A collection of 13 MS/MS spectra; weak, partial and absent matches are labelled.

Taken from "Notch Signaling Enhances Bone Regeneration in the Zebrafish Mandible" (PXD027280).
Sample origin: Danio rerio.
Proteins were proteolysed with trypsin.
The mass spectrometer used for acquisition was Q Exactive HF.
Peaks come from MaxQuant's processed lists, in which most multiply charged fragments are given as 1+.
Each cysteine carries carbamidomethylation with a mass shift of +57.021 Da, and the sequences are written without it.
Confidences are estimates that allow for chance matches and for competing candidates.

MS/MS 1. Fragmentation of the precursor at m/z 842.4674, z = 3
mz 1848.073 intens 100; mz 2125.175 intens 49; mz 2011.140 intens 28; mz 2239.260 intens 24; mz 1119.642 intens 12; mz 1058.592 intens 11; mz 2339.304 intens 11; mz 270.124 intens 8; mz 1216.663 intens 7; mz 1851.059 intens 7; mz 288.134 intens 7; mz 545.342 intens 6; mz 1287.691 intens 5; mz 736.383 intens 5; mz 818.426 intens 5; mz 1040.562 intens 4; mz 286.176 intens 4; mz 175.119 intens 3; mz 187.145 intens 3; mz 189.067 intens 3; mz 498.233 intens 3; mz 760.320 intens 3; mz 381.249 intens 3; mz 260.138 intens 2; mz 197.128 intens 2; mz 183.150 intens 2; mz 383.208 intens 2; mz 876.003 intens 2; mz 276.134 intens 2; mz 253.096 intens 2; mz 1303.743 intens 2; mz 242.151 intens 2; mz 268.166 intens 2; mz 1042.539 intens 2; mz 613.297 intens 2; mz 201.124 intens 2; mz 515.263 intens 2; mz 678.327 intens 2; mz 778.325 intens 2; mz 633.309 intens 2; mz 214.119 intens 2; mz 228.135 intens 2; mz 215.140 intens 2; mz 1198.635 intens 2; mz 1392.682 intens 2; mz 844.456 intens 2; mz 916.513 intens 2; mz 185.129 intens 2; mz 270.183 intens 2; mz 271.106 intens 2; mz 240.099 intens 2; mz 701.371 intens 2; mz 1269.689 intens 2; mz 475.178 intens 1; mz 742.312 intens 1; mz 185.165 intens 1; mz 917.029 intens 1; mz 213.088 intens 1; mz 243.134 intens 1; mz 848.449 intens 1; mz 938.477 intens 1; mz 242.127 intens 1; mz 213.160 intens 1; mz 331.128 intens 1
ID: WTINYPTLNLLRPVPSDVAISR (prob. 90%)
Matched peaks: 175.12 y1 | 545.34 y5 | 844.46 y8 | 1040.56 y10 | 876.00 y16++ | 1848.07 y17 | 2011.14 y18 | 2125.18 y19 | 1119.64 y20++ | 2339.30 y21 | 288.13 b2 | 515.26 b4 | 678.33 b5 | 270.12 b2-H2O | 383.21 b3-H2O | 498.23 b4-NH3 | 1198.64 b10-H2O | 260.14 a2 | 185.13 int. AI | 187.15 int. TI-CO | 197.13 int. PV | 201.12 int. IS | 215.14 int. TI | 228.14 int. IN

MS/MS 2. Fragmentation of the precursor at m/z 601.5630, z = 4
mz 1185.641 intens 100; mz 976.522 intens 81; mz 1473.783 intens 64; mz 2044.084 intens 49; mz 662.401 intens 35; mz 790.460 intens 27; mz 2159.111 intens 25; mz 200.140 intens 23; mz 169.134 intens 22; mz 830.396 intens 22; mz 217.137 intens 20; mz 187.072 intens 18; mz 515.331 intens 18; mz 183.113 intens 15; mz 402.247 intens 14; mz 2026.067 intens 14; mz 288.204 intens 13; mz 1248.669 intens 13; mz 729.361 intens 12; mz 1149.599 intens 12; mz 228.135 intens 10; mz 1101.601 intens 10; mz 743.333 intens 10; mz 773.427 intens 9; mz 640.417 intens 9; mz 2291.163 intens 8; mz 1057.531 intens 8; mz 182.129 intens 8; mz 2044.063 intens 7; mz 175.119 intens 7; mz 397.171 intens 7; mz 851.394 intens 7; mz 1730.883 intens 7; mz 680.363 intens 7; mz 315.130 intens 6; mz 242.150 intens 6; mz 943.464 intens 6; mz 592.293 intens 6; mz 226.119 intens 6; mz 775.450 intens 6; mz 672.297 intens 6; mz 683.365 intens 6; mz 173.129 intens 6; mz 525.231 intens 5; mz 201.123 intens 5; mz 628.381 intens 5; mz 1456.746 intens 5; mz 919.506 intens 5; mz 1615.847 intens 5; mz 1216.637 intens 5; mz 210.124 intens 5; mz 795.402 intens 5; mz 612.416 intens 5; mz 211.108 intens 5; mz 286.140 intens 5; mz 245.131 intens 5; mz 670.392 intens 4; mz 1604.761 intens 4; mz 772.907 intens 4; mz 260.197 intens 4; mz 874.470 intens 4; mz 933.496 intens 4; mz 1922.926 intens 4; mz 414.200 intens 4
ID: IMDPIERPSPPLNLTHSEQTK (prob. 90%)
Matched peaks: 592.29 y5 | 729.36 y6 | 830.40 y7 | 1057.53 y9 | 2044.08 y18 | 2159.11 y19 | 245.13 b2 | 2026.07 y18-H2O | 217.14 a2

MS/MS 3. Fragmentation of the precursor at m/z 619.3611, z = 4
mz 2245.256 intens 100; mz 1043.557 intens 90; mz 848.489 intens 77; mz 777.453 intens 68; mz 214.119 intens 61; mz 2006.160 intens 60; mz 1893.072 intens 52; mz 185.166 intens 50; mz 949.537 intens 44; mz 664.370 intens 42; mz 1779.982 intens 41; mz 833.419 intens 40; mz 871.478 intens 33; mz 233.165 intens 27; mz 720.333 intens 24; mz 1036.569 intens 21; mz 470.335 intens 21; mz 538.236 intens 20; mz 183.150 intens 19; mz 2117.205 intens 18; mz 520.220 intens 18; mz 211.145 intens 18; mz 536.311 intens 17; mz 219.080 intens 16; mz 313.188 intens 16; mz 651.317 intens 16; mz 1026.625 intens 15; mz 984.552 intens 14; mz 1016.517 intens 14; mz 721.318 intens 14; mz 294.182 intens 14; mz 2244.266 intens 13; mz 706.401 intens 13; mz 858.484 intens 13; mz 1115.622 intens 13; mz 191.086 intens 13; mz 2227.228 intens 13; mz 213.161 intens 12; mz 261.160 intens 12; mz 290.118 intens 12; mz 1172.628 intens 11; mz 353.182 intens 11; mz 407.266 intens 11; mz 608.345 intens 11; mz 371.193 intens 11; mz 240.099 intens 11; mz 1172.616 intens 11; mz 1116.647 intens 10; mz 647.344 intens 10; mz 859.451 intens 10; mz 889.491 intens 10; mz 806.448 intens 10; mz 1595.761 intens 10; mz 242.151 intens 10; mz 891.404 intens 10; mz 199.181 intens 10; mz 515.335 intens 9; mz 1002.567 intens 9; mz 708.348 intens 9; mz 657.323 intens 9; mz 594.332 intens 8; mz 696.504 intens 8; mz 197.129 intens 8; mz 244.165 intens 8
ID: VIQQLLALRPDQQLHIFNSLK (prob. 90%)
Matched peaks: 608.35 y5 | 858.48 y7 | 1779.98 y15 | 1893.07 y16 | 2006.16 y17 | 213.16 b2 | 2117.21 y18-NH3 | 2244.27 y19-H2O | 2245.26 y19-NH3 | 185.17 a2

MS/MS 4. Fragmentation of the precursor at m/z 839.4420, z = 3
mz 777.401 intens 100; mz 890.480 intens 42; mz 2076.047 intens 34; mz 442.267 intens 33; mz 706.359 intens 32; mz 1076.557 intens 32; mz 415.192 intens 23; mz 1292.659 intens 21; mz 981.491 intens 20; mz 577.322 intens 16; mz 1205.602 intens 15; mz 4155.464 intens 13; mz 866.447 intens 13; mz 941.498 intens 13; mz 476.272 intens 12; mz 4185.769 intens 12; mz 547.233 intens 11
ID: TNLLPSLSDLGLSEWLAETDLTK (prob. 90%)
Matched peaks: 476.27 y4 | 577.32 y5 | 706.36 y6 | 777.40 y7 | 890.48 y8 | 1076.56 y9 | 1205.60 y10 | 1292.66 y11 | 442.27 b4 | 941.50 b9

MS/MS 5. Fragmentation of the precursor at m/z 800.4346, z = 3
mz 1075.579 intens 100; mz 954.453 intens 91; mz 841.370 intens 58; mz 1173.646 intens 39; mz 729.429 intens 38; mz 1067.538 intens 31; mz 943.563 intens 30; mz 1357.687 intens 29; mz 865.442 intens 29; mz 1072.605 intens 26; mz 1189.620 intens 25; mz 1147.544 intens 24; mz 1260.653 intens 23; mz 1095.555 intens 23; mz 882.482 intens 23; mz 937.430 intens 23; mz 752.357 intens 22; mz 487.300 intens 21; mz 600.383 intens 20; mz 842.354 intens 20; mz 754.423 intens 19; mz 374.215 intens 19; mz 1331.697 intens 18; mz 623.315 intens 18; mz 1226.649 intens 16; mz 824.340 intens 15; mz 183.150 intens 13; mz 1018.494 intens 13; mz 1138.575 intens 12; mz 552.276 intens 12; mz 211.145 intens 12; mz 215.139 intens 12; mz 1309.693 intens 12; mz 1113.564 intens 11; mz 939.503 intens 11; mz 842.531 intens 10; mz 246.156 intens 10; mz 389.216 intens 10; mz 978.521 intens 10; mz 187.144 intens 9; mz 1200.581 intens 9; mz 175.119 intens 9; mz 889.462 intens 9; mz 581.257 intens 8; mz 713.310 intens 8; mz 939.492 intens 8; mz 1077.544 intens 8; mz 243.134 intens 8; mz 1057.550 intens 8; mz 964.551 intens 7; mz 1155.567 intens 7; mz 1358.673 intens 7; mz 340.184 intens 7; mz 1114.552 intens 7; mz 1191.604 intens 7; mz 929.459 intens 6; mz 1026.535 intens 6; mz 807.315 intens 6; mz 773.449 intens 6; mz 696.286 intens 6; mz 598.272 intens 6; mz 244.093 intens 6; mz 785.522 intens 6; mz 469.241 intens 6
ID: RGPLSSGVQGSSLTETLELLQAR (prob. 99%)
Matched peaks: 175.12 y1 | 246.16 y2 | 374.22 y3 | 487.30 y4 | 600.38 y5 | 729.43 y6 | 943.56 y8 | 1072.61 y9 | 1173.65 y10 | 754.42 b8 | 882.48 b9 | 939.50 b10 | 1026.54 b11 | 1113.56 b12 | 1226.65 b13 | 1095.56 b12-H2O | 1309.69 b14-H2O

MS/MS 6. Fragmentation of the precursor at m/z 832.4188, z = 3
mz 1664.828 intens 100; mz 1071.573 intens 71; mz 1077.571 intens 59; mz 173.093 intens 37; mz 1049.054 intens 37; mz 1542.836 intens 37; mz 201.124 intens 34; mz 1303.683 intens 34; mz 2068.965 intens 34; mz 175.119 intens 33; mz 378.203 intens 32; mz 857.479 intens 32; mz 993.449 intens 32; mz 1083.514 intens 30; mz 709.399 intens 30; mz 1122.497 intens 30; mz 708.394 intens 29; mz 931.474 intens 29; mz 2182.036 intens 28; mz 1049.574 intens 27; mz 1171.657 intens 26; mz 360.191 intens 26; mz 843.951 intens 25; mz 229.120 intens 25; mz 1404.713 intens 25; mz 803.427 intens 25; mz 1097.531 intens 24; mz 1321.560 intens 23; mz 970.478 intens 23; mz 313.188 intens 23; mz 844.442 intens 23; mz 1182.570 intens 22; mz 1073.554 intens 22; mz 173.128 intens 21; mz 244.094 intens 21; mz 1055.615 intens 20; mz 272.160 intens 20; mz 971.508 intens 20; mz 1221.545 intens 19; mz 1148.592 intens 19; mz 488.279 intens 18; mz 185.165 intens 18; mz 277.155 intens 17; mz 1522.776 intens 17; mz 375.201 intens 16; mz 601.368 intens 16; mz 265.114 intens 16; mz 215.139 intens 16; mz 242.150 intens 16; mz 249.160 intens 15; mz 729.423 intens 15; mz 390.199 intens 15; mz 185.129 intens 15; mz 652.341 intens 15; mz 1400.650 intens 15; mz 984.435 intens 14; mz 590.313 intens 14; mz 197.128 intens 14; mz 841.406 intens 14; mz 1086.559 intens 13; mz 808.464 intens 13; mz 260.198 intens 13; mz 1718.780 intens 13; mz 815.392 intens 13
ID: DQYLAHLQQYSAGYQQLLAER (prob. 99%)
Matched peaks: 175.12 y1 | 375.20 y3 | 488.28 y4 | 601.37 y5 | 729.42 y6 | 857.48 y7 | 1077.57 y9 | 1148.59 y10 | 244.09 b2 | 841.41 b7 | 1097.53 b9 | 1400.65 b12-H2O

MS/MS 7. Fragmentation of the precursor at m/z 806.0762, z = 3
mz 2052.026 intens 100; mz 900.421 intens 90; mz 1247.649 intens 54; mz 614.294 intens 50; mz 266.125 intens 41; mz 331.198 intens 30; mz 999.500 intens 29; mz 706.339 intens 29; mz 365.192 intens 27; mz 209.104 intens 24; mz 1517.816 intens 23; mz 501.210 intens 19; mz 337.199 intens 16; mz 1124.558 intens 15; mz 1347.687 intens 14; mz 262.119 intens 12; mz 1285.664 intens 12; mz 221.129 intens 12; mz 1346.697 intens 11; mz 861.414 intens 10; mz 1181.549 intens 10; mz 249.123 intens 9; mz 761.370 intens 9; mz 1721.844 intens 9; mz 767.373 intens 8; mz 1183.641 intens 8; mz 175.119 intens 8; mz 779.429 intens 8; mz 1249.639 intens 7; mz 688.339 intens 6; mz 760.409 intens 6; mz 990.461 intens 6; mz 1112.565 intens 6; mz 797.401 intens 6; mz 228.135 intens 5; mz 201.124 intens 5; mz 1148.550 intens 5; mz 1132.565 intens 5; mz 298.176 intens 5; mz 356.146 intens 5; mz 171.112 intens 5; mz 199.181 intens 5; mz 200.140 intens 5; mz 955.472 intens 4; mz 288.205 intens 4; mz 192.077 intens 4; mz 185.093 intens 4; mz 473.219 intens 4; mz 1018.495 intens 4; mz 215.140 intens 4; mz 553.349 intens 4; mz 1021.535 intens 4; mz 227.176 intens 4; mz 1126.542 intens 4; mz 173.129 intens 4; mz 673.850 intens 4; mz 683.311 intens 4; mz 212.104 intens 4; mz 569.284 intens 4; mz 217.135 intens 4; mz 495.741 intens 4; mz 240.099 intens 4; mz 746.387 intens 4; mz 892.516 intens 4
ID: AHGVPPAECVLPFHVVPYDPSK (prob. 90%)
Matched peaks: 331.20 y3 | 706.34 y6 | 1285.66 y11 | 2052.03 y18 | 209.10 b2 | 266.13 b3 | 365.19 b4 | 1018.50 b10 | 688.34 b13++ | 797.40 b15-H2O++ | 1126.54 b21-H2O++ | 337.20 a4

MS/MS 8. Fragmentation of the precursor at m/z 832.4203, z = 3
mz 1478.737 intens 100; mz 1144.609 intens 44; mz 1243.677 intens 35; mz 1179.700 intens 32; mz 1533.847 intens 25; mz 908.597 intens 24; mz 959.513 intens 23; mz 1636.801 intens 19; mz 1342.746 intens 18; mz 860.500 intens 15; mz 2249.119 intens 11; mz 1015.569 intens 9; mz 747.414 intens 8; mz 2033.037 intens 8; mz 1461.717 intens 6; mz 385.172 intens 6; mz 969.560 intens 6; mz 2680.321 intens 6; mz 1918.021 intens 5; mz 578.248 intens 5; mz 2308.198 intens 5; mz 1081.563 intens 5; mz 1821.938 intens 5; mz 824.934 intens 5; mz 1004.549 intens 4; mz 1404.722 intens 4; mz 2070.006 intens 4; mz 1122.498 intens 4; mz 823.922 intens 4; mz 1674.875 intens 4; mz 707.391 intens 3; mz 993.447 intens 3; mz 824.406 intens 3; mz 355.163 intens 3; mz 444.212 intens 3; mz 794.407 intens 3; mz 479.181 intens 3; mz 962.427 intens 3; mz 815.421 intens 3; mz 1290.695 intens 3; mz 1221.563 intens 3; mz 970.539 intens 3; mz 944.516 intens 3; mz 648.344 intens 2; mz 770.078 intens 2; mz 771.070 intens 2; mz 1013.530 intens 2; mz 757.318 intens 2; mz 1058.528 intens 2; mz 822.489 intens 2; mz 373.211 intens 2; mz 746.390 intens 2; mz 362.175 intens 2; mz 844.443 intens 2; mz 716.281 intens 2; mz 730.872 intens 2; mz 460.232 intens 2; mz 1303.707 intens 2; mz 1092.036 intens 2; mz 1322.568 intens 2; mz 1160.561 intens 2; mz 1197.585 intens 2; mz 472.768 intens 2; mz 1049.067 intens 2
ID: VFSEDPTADPEQPIFALSAHVPK (prob. 90%)
Matched peaks: 822.49 y8 | 969.56 y9 | 1179.70 y11 | 1533.85 y14 | 824.93 y15++ | 1918.02 y18 | 959.51 y18++ | 2033.04 y19 | 1081.56 y20++ | 2249.12 y21 | 578.25 b5 | 962.43 b9 | 355.16 int. PEQ | 385.17 int. DPTA | 479.18 int. FSED

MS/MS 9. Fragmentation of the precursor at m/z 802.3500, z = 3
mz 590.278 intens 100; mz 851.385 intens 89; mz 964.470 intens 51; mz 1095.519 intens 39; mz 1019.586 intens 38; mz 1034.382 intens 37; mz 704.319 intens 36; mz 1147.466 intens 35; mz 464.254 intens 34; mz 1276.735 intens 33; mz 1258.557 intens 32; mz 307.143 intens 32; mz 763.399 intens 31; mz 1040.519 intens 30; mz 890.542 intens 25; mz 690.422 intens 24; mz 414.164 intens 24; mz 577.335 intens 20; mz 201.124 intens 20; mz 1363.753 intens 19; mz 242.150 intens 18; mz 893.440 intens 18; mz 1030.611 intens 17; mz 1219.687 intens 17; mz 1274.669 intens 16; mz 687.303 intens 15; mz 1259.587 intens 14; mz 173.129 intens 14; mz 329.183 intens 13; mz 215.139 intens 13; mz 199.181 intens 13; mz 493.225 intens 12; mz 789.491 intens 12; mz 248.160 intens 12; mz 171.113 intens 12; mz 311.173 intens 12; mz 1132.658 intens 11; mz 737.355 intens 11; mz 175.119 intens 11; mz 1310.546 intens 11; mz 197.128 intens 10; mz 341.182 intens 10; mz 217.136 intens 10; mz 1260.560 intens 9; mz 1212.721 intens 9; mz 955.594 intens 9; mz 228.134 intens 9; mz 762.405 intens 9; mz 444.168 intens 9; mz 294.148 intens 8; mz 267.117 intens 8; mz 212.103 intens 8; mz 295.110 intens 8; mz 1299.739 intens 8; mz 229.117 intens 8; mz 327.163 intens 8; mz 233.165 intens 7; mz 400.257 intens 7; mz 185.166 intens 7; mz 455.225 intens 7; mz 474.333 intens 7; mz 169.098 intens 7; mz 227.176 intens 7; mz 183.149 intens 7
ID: ATSSCNPSNDIYMLFNPWCK (prob. 90%)
Matched peaks: 307.14 y2 | 493.23 y3 | 590.28 y4 | 704.32 y5 | 851.39 y6 | 964.47 y7 | 1095.52 y8 | 1034.38 b10 | 1147.47 b11 | 201.12 int. DI-CO | 212.10 int. NP | 229.12 int. DI | 267.12 int. YM-CO | 295.11 int. YM | 414.16 int. PSND | 444.17 int. PWC

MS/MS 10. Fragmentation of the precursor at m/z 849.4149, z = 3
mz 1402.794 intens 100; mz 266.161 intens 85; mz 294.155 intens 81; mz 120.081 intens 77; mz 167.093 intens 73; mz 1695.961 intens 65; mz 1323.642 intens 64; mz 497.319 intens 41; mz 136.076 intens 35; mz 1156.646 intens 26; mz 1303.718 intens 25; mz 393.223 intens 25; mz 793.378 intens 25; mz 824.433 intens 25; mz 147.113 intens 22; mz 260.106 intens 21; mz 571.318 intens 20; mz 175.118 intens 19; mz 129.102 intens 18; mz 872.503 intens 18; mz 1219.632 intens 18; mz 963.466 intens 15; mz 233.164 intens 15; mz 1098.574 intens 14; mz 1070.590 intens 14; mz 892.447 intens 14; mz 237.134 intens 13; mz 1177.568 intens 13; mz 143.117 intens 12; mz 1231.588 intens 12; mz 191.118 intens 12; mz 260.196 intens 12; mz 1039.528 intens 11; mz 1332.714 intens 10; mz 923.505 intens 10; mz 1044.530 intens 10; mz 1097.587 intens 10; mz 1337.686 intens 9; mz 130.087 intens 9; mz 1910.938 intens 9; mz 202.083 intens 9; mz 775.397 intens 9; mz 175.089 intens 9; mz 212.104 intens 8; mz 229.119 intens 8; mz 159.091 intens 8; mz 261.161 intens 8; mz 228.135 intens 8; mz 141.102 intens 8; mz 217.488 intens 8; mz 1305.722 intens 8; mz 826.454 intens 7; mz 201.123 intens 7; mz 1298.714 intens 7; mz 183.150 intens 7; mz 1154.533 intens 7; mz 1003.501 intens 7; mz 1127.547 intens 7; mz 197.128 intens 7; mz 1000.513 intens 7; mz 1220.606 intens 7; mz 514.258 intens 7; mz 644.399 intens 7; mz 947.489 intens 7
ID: unidentified

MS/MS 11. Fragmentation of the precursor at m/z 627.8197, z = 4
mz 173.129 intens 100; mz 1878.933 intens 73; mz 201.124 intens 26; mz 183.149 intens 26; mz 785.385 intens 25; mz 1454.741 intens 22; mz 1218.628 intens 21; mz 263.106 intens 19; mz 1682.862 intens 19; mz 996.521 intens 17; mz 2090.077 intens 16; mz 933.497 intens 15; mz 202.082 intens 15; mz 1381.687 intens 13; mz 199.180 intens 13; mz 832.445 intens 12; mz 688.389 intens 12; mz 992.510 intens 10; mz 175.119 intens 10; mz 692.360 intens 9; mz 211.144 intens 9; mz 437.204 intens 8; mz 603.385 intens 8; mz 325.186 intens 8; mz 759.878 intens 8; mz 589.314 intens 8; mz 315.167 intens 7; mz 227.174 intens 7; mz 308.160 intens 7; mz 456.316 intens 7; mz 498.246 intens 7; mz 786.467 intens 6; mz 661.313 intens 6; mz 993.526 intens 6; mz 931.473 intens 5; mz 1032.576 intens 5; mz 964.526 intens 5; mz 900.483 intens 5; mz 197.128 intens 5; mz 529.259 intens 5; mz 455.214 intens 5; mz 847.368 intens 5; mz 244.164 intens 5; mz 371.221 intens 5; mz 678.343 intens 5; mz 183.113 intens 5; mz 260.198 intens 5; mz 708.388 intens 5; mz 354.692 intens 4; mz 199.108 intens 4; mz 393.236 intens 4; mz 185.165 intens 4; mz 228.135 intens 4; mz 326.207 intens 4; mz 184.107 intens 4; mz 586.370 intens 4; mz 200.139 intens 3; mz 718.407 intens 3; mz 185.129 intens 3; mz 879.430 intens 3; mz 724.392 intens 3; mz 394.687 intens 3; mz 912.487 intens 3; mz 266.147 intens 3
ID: unknown

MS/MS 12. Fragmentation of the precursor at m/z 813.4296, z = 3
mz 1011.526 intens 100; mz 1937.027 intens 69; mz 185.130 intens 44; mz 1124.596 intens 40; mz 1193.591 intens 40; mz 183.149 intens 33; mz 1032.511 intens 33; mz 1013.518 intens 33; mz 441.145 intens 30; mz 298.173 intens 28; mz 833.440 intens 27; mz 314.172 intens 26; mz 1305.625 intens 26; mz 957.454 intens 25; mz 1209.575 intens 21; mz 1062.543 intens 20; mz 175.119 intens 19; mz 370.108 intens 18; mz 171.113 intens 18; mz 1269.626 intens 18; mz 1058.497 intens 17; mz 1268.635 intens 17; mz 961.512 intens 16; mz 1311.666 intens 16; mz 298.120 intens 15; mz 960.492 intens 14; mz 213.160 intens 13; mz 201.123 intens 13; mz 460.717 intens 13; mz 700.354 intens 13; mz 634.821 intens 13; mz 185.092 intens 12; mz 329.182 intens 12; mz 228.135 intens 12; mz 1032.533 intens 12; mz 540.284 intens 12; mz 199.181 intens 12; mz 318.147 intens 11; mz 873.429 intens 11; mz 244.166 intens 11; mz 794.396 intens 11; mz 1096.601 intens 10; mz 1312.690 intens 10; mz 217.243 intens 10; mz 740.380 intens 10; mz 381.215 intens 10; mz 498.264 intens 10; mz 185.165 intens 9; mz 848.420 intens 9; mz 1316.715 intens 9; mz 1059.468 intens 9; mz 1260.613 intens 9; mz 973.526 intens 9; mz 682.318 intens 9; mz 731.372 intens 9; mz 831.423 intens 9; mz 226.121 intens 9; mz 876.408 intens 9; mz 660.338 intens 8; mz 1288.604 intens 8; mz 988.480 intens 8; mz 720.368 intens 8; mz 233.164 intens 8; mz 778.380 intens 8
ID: GIASLTAASTPLSPLTFQCEFVK (prob. 70%)
Matched peaks: 682.32 y5 | 957.45 y7 | 1058.50 y8 | 1268.64 y10 | 634.82 y10++ | 171.11 b2 | 329.18 b4

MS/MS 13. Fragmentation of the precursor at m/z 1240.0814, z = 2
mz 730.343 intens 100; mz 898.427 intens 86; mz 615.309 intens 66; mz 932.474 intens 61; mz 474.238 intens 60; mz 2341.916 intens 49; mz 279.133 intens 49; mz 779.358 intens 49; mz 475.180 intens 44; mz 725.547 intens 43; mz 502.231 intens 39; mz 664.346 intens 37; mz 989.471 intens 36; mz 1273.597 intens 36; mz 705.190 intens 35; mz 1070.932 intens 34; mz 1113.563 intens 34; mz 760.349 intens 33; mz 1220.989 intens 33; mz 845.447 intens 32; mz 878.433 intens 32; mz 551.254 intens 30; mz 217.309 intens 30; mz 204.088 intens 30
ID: none found